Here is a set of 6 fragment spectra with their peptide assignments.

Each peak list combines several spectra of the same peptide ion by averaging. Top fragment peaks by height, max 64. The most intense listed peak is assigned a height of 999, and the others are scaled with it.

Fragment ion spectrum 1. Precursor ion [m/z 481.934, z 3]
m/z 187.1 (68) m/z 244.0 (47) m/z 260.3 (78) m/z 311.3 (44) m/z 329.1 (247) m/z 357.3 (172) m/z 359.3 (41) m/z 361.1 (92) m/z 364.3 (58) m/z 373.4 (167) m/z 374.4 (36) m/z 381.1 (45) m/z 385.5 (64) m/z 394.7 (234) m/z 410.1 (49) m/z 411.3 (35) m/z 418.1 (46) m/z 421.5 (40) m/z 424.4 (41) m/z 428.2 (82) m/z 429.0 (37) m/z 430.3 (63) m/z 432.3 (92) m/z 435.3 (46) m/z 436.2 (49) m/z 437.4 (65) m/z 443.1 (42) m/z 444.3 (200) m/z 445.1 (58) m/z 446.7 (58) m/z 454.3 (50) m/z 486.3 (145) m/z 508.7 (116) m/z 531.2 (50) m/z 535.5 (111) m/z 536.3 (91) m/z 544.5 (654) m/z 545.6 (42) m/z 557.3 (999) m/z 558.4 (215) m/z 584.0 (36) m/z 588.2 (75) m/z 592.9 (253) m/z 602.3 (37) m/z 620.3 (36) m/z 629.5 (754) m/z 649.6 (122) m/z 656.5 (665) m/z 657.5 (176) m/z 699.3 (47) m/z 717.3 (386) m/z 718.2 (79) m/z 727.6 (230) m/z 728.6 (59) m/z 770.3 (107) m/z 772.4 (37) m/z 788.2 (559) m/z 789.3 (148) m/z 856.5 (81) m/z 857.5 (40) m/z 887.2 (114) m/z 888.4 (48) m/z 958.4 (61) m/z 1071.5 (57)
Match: GEGIAC[Carbamidomethyl]EAVALLIK [0.99]
Calculated mass: 1442.7803 Da
Peak annotations:
m/z 187.1 (68) [b2] m/z 244.0 (47) [none] m/z 260.3 (78) [y2] m/z 311.3 (44) [none] m/z 329.1 (247) [y6 2+ or a4] m/z 357.3 (172) [b4] m/z 359.3 (41) [b7 2+] m/z 361.1 (92) [none] m/z 364.3 (58) [y7 2+] m/z 373.4 (167) [y3] m/z 374.4 (36) [y3 isotope] m/z 381.1 (45) [none] m/z 385.5 (64) [none] m/z 394.7 (234) [b8 2+] m/z 410.1 (49) [none] m/z 411.3 (35) [none] m/z 418.1 (46) [none] m/z 421.5 (40) [none] m/z 424.4 (41) [none] m/z 428.2 (82) [b5] m/z 429.0 (37) [none] m/z 430.3 (63) [none] m/z 432.3 (92) [none] m/z 435.3 (46) [none] m/z 436.2 (49) [none] m/z 437.4 (65) [none] m/z 443.1 (42) [none] m/z 444.3 (200) [b9 2+] m/z 445.1 (58) [none] m/z 446.7 (58) [none] m/z 454.3 (50) [none] m/z 486.3 (145) [y4] m/z 508.7 (116) [y9 2+] m/z 531.2 (50) [none] m/z 535.5 (111) [y10-H2O 2+] m/z 536.3 (91) [none] m/z 544.5 (654) [y10 2+] m/z 545.6 (42) [none] m/z 557.3 (999) [y5] m/z 558.4 (215) [y5 isotope] m/z 584.0 (36) [none] m/z 588.2 (75) [b6] m/z 592.9 (253) [b12 2+] m/z 602.3 (37) [none] m/z 620.3 (36) [none] m/z 629.5 (754) [y12 2+] m/z 649.6 (122) [b13 2+] m/z 656.5 (665) [y6] m/z 657.5 (176) [y6 isotope] m/z 699.3 (47) [b7-H2O] m/z 717.3 (386) [b7] m/z 718.2 (79) [b7 isotope] m/z 727.6 (230) [y7] m/z 728.6 (59) [y7 isotope] m/z 770.3 (107) [b8-H2O] m/z 772.4 (37) [none] m/z 788.2 (559) [b8] m/z 789.3 (148) [b8 isotope] m/z 856.5 (81) [y8] m/z 857.5 (40) [y8 isotope] m/z 887.2 (114) [b9] m/z 888.4 (48) [none] m/z 958.4 (61) [b10] m/z 1071.5 (57) [b11]

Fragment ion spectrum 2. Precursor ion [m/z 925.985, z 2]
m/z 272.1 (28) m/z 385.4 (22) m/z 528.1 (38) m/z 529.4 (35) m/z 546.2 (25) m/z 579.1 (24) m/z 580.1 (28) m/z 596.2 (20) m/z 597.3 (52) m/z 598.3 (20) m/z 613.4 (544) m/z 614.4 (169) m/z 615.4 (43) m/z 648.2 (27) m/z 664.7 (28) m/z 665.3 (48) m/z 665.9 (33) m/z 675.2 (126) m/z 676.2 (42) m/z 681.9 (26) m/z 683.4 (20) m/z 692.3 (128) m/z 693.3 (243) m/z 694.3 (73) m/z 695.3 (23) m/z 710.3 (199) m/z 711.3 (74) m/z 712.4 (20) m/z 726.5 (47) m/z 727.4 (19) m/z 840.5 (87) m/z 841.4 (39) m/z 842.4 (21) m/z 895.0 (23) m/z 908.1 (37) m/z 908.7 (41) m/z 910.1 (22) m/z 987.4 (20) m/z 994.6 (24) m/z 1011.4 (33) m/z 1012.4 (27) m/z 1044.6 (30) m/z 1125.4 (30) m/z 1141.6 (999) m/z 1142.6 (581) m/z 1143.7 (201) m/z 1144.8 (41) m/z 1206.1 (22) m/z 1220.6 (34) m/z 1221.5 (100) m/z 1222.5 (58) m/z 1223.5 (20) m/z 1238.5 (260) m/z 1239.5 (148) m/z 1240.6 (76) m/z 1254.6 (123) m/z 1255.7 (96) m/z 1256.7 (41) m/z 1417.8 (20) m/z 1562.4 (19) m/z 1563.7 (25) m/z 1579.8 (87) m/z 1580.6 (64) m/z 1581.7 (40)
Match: AFTNYLPGFNIPMLPR [0.99]
Calculated mass: 1849.9549 Da
Peak annotations:
m/z 272.1 (28) [y2] m/z 385.4 (22) [y3] m/z 528.1 (38) [none] m/z 529.4 (35) [none] m/z 546.2 (25) [none] m/z 579.1 (24) [none] m/z 580.1 (28) [b5-NH3] m/z 596.2 (20) [none] m/z 597.3 (52) [b5] m/z 598.3 (20) [b5 isotope] m/z 613.4 (544) [y5] m/z 614.4 (169) [y5 isotope] m/z 615.4 (43) [none] m/z 648.2 (27) [none] m/z 664.7 (28) [none] m/z 665.3 (48) [none] m/z 665.9 (33) [none] m/z 675.2 (126) [none] m/z 676.2 (42) [none] m/z 681.9 (26) [none] m/z 683.4 (20) [none] m/z 692.3 (128) [b6-H2O] m/z 693.3 (243) [b6-NH3] m/z 694.3 (73) [b6-NH3 isotope] m/z 695.3 (23) [none] m/z 710.3 (199) [b6] m/z 711.3 (74) [b6 isotope] m/z 712.4 (20) [none] m/z 726.5 (47) [y6] m/z 727.4 (19) [y6 isotope] m/z 840.5 (87) [y7] m/z 841.4 (39) [y7 isotope] m/z 842.4 (21) [none] m/z 895.0 (23) [none] m/z 908.1 (37) [none] m/z 908.7 (41) [none] m/z 910.1 (22) [none] m/z 987.4 (20) [y8] m/z 994.6 (24) [b9-NH3] m/z 1011.4 (33) [b9] m/z 1012.4 (27) [none] m/z 1044.6 (30) [y9] m/z 1125.4 (30) [b10] m/z 1141.6 (999) [y10] m/z 1142.6 (581) [y10 isotope] m/z 1143.7 (201) [none] m/z 1144.8 (41) [none] m/z 1206.1 (22) [none] m/z 1220.6 (34) [b11-H2O] m/z 1221.5 (100) [b11-NH3] m/z 1222.5 (58) [b11-NH3 isotope] m/z 1223.5 (20) [none] m/z 1238.5 (260) [b11] m/z 1239.5 (148) [b11 isotope] m/z 1240.6 (76) [none] m/z 1254.6 (123) [y11] m/z 1255.7 (96) [y11 isotope] m/z 1256.7 (41) [none] m/z 1417.8 (20) [y12] m/z 1562.4 (19) [none] m/z 1563.7 (25) [none] m/z 1579.8 (87) [b14] m/z 1580.6 (64) [none] m/z 1581.7 (40) [none]

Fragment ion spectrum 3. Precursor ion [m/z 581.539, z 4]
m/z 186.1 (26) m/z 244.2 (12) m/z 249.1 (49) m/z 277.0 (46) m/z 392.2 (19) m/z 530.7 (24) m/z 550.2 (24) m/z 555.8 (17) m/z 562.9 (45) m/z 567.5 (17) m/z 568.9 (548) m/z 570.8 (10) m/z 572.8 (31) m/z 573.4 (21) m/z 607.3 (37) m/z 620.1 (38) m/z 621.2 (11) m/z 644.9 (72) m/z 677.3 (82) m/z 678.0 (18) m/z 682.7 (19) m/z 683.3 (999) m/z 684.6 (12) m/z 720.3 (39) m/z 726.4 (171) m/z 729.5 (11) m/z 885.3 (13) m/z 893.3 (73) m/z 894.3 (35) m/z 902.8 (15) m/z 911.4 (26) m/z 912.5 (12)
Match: FEDLDDRYDLRPSAWVTPK [0.90]
Calculated mass: 2322.1281 Da
Peak annotations:
m/z 186.1 (26) [none] m/z 244.2 (12) [none] m/z 249.1 (49) [a2] m/z 277.0 (46) [b2] m/z 392.2 (19) [none] m/z 530.7 (24) [none] m/z 550.2 (24) [none] m/z 555.8 (17) [none] m/z 562.9 (45) [none] m/z 567.5 (17) [none] m/z 568.9 (548) [y14 3+ or y10-H2O 2+] m/z 570.8 (10) [none] m/z 572.8 (31) [none] m/z 573.4 (21) [none] m/z 607.3 (37) [none] m/z 620.1 (38) [b5] m/z 621.2 (11) [b5 isotope] m/z 644.9 (72) [y16 3+] m/z 677.3 (82) [y17-H2O 3+ or y17-NH3 3+] m/z 678.0 (18) [none] m/z 682.7 (19) [none] m/z 683.3 (999) [y17 3+ or y6-H2O] m/z 684.6 (12) [none] m/z 720.3 (39) [none] m/z 726.4 (171) [b18 3+ or y18 3+] m/z 729.5 (11) [none] m/z 885.3 (13) [none] m/z 893.3 (73) [none] m/z 894.3 (35) [none] m/z 902.8 (15) [none] m/z 911.4 (26) [none] m/z 912.5 (12) [none]

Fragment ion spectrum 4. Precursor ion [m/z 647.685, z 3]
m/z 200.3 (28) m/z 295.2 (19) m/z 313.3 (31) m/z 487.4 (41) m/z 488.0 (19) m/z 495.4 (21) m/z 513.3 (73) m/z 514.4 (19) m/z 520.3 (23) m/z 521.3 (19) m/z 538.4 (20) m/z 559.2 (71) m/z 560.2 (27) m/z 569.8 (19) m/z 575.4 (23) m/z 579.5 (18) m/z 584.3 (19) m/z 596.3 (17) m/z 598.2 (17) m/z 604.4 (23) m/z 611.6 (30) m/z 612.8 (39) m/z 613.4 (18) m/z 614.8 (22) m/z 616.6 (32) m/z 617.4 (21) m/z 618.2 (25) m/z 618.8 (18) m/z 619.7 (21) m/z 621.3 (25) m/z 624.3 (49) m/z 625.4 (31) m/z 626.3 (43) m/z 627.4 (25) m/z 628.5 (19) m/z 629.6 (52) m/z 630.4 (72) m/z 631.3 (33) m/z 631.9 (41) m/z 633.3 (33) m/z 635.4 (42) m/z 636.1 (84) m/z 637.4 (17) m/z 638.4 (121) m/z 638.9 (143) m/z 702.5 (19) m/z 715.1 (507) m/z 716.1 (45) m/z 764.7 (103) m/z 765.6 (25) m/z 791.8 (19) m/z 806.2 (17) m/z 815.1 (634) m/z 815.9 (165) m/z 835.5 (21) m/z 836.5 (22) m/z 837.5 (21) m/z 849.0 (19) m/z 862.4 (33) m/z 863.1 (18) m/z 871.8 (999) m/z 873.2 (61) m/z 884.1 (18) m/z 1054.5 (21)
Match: AKITVPVDATEEQVRER [0.99]
Calculated mass: 1940.0327 Da
Peak annotations:
m/z 200.3 (28) [b2] m/z 295.2 (19) [none] m/z 313.3 (31) [b3] m/z 487.4 (41) [none] m/z 488.0 (19) [none] m/z 495.4 (21) [none] m/z 513.3 (73) [b5] m/z 514.4 (19) [b5 isotope] m/z 520.3 (23) [none] m/z 521.3 (19) [none] m/z 538.4 (20) [none] m/z 559.2 (71) [none] m/z 560.2 (27) [none] m/z 569.8 (19) [none] m/z 575.4 (23) [none] m/z 579.5 (18) [none] m/z 584.3 (19) [none] m/z 596.3 (17) [none] m/z 598.2 (17) [none] m/z 604.4 (23) [none] m/z 611.6 (30) [none] m/z 612.8 (39) [none] m/z 613.4 (18) [none] m/z 614.8 (22) [none] m/z 616.6 (32) [none] m/z 617.4 (21) [none] m/z 618.2 (25) [none] m/z 618.8 (18) [none] m/z 619.7 (21) [none] m/z 621.3 (25) [none] m/z 624.3 (49) [none] m/z 625.4 (31) [none] m/z 626.3 (43) [none] m/z 627.4 (25) [none] m/z 628.5 (19) [none] m/z 629.6 (52) [none] m/z 630.4 (72) [none] m/z 631.3 (33) [none] m/z 631.9 (41) [none] m/z 633.3 (33) [none] m/z 635.4 (42) [none] m/z 636.1 (84) [none] m/z 637.4 (17) [none] m/z 638.4 (121) [none] m/z 638.9 (143) [none] m/z 702.5 (19) [none] m/z 715.1 (507) [y12 2+] m/z 716.1 (45) [none] m/z 764.7 (103) [y13 2+] m/z 765.6 (25) [none] m/z 791.8 (19) [none] m/z 806.2 (17) [none] m/z 815.1 (634) [y14 2+] m/z 815.9 (165) [none] m/z 835.5 (21) [none] m/z 836.5 (22) [none] m/z 837.5 (21) [none] m/z 849.0 (19) [none] m/z 862.4 (33) [none] m/z 863.1 (18) [none] m/z 871.8 (999) [y15 2+] m/z 873.2 (61) [none] m/z 884.1 (18) [none] m/z 1054.5 (21) [none]

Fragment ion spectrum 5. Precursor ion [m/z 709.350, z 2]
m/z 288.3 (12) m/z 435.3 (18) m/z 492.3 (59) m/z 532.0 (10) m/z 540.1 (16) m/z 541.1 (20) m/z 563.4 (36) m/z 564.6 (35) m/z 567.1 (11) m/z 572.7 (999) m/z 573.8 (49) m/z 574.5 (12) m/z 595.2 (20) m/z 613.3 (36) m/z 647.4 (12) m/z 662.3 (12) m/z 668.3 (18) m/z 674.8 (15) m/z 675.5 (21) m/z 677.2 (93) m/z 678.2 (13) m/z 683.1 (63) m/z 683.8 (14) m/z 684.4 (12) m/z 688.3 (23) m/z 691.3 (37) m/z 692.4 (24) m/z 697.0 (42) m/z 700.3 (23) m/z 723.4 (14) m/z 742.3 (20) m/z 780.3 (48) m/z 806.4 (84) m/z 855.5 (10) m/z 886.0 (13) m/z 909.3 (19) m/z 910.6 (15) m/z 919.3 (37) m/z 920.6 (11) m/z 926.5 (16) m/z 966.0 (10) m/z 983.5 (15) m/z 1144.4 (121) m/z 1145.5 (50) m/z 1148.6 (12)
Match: C[Carbamidomethyl]LPQLENAGM[Oxidation]LR [0.99]
Calculated mass: 1416.6854 Da
Peak annotations:
m/z 288.3 (12) [none] m/z 435.3 (18) [none] m/z 492.3 (59) [y4] m/z 532.0 (10) [none] m/z 540.1 (16) [none] m/z 541.1 (20) [none] m/z 563.4 (36) [y5] m/z 564.6 (35) [none] m/z 567.1 (11) [none] m/z 572.7 (999) [y10 2+] m/z 573.8 (49) [none] m/z 574.5 (12) [none] m/z 595.2 (20) [b5-NH3] m/z 613.3 (36) [none] m/z 647.4 (12) [none] m/z 662.3 (12) [none] m/z 668.3 (18) [none] m/z 674.8 (15) [none] m/z 675.5 (21) [none] m/z 677.2 (93) [y6] m/z 678.2 (13) [y6 isotope] m/z 683.1 (63) [none] m/z 683.8 (14) [none] m/z 684.4 (12) [none] m/z 688.3 (23) [none] m/z 691.3 (37) [none] m/z 692.4 (24) [none] m/z 697.0 (42) [none] m/z 700.3 (23) [p-H2O 2+] m/z 723.4 (14) [none] m/z 742.3 (20) [none] m/z 780.3 (48) [none] m/z 806.4 (84) [y7] m/z 855.5 (10) [none] m/z 886.0 (13) [none] m/z 909.3 (19) [none] m/z 910.6 (15) [none] m/z 919.3 (37) [y8] m/z 920.6 (11) [none] m/z 926.5 (16) [none] m/z 966.0 (10) [none] m/z 983.5 (15) [none] m/z 1144.4 (121) [y10] m/z 1145.5 (50) [y10 isotope] m/z 1148.6 (12) [none]

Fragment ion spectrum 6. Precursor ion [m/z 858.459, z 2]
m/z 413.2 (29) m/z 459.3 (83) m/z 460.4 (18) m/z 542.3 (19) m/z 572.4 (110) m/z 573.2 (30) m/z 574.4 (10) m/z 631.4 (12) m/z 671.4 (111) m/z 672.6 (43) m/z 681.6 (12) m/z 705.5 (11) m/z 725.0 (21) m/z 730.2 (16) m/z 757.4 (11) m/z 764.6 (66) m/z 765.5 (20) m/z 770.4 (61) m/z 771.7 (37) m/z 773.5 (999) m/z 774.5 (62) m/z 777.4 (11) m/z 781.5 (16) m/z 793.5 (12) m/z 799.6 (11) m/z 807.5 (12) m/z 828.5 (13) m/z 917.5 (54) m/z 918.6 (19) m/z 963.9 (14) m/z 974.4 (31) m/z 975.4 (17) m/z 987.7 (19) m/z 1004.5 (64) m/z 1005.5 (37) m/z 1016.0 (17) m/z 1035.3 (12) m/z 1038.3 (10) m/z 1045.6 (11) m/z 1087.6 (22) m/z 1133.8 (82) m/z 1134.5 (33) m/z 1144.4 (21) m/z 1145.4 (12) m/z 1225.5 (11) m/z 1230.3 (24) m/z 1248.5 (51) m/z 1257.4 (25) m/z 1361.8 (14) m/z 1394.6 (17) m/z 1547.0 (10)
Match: GIPSLDESFVVIHFR [0.99]
Calculated mass: 1714.9043 Da
Peak annotations:
m/z 413.2 (29) [none] m/z 459.3 (83) [y3 or y7 2+] m/z 460.4 (18) [none] m/z 542.3 (19) [none] m/z 572.4 (110) [y4] m/z 573.2 (30) [none] m/z 574.4 (10) [none] m/z 631.4 (12) [none] m/z 671.4 (111) [y5] m/z 672.6 (43) [y5 isotope] m/z 681.6 (12) [none] m/z 705.5 (11) [none] m/z 725.0 (21) [y12 2+] m/z 730.2 (16) [none] m/z 757.4 (11) [none] m/z 764.6 (66) [y13-H2O 2+] m/z 765.5 (20) [none] m/z 770.4 (61) [y6] m/z 771.7 (37) [none] m/z 773.5 (999) [y13 2+] m/z 774.5 (62) [none] m/z 777.4 (11) [none] m/z 781.5 (16) [none] m/z 793.5 (12) [none] m/z 799.6 (11) [none] m/z 807.5 (12) [none] m/z 828.5 (13) [none] m/z 917.5 (54) [y7] m/z 918.6 (19) [y7 isotope] m/z 963.9 (14) [none] m/z 974.4 (31) [none] m/z 975.4 (17) [none] m/z 987.7 (19) [none] m/z 1004.5 (64) [y8] m/z 1005.5 (37) [y8 isotope] m/z 1016.0 (17) [none] m/z 1035.3 (12) [none] m/z 1038.3 (10) [none] m/z 1045.6 (11) [none] m/z 1087.6 (22) [none] m/z 1133.8 (82) [y9] m/z 1134.5 (33) [none] m/z 1144.4 (21) [b11] m/z 1145.4 (12) [b11 isotope] m/z 1225.5 (11) [none] m/z 1230.3 (24) [none] m/z 1248.5 (51) [y10] m/z 1257.4 (25) [b12] m/z 1361.8 (14) [none] m/z 1394.6 (17) [none] m/z 1547.0 (10) [none]

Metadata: This sample is of Escherichia coli origin. Fragmentation mode: CID. MS2 resolution: low (0.5 m/z tolerance).